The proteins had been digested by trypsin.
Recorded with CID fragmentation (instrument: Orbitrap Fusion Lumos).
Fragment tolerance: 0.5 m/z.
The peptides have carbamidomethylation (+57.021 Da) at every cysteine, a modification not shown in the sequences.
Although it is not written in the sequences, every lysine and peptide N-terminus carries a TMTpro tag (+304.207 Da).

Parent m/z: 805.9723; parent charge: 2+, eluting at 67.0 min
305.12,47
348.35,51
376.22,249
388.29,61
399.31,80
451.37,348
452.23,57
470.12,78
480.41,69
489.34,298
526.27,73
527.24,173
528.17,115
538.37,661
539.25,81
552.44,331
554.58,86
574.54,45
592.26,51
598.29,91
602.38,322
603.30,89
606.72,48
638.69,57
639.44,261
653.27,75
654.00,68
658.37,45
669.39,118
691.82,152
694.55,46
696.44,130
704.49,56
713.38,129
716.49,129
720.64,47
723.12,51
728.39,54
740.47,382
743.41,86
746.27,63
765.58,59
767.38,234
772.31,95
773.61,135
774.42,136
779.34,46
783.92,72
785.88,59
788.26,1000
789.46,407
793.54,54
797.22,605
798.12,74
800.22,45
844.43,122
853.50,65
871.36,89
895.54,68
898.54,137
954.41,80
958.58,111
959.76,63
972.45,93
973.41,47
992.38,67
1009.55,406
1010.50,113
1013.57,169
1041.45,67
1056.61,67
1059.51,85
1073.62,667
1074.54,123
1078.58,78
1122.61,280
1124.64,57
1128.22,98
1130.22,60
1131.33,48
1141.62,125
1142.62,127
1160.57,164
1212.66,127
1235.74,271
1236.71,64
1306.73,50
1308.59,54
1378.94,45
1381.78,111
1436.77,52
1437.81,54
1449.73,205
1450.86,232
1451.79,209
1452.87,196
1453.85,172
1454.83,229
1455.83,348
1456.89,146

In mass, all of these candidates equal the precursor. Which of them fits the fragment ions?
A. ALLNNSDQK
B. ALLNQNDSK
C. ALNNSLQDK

Option: B; peptide: ALLNQNDSK.

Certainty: secure, 99%
What each peak is: 1073.62 is b7 | 538.37 is y2 | 797.22 is precursor-H2O 2+ | 1009.55 is y6 | 451.37 is y1 | 602.38 is b3 | 489.34 is b2 | 1122.61 is y7 | 1235.74 is y8 | 376.22 is b1 | 767.38 is y4 | 1160.57 is b8 | 716.49 is b4 | 1142.62 is b8-H2O | 1074.54 is b7 13C | 844.43 is b5 | 1010.50 is y6 13C | 958.58 is b6 | 603.30 is b3 13C | 539.25 is y2 13C | 653.27 is y3 | 895.54 is y5 | 1056.61 is b7-NH3 | 1236.71 is y8 13C | 959.76 is b6 13C | 452.23 is y1 13C | 348.35 is a1 | 574.54 is a3